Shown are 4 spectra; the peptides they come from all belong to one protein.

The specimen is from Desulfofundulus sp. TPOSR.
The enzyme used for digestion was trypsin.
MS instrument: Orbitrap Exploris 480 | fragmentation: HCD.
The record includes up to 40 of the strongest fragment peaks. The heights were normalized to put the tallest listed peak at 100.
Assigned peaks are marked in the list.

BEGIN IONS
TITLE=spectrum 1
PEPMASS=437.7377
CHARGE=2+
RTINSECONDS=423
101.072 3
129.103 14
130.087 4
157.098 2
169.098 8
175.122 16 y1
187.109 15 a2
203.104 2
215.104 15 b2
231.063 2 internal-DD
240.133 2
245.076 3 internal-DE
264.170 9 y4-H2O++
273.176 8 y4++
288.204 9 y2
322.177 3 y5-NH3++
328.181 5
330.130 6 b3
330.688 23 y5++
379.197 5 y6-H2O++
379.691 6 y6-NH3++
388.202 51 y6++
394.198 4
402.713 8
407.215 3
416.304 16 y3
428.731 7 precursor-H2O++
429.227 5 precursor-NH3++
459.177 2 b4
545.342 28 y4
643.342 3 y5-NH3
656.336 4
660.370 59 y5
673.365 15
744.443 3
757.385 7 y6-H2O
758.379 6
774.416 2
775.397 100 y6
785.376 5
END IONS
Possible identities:
1) VDDEKIR: high, 99%

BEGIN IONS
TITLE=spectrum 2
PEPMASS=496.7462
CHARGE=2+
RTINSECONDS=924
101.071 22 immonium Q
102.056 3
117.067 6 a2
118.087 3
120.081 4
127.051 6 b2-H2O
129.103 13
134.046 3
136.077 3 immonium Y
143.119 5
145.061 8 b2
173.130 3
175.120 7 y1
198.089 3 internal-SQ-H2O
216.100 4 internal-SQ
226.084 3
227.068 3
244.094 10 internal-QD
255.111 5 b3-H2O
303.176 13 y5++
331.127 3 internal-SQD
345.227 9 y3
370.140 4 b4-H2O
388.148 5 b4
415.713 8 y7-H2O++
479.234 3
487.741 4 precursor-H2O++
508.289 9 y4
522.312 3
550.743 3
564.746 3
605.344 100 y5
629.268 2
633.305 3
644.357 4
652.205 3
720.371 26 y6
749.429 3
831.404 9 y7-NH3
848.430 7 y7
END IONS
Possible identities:
1) GSQDPYGLR: high, 99%

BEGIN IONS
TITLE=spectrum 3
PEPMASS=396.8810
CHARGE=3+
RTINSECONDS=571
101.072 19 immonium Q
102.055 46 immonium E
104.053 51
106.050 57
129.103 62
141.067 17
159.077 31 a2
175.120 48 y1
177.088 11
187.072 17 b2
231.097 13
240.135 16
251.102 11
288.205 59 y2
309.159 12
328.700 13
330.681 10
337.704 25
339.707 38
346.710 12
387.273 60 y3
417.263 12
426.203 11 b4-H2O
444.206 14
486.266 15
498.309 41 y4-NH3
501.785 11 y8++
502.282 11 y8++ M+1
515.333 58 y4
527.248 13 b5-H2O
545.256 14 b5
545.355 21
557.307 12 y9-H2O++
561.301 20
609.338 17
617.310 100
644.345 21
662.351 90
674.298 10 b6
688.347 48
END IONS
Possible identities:
1) GEKETEQVLR: high, 99%

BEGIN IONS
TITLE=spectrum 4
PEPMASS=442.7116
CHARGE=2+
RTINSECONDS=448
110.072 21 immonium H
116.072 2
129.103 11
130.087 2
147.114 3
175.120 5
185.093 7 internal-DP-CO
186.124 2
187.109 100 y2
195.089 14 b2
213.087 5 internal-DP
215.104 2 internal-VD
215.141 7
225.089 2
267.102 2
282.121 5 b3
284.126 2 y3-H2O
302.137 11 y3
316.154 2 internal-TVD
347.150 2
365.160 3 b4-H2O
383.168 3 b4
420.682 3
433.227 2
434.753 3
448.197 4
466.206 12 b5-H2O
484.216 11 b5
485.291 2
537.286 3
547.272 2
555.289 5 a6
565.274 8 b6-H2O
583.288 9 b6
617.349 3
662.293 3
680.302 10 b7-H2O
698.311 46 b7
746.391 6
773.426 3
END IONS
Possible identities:
1) HGSTTVDPA: high, 99%

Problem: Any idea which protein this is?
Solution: Glycine--tRNA ligase beta subunit (glyS, A0A1M6A5V4, Desulfofundulus thermosubterraneus).

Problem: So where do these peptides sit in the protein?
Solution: GEKETEQVLR (381-390), GSQDPYGLR (475-483), HGSTTVDPA (599-607), VDDEKIR (662-668).

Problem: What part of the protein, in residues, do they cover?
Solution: They cover 5% of the protein, 35 of its 701 residues.